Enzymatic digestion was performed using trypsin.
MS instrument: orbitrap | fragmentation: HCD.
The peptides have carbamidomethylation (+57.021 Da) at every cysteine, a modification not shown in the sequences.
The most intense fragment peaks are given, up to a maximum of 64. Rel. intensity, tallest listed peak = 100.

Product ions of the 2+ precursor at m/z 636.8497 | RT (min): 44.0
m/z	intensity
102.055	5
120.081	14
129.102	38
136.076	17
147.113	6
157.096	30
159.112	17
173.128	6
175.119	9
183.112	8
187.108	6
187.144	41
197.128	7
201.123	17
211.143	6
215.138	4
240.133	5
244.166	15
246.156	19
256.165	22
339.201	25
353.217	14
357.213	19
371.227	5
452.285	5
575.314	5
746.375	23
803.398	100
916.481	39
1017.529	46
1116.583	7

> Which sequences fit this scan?
GVVTLGGNTVEAR
Estimated confidence: secure

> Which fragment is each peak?
  803.398 y8
  1017.529 y10
  187.144 int. TL-CO
  916.481 y9
  129.102 a2
  157.096 b2
  339.201 b4-H2O
  746.375 y7
  256.165 b3
  357.213 b4
  246.156 y2
  201.123 int. VT
  175.119 y1
  183.112 int. VT-H2O
  197.128 int. TL-H2O
  173.128 int. VT-CO
  371.227 int. VTLG
  452.285 b5-H2O
  102.055 imm. E
  575.314 y5
  215.138 int. TL

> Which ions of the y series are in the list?
y1, y2, y5, y7, y8, y9 and y10.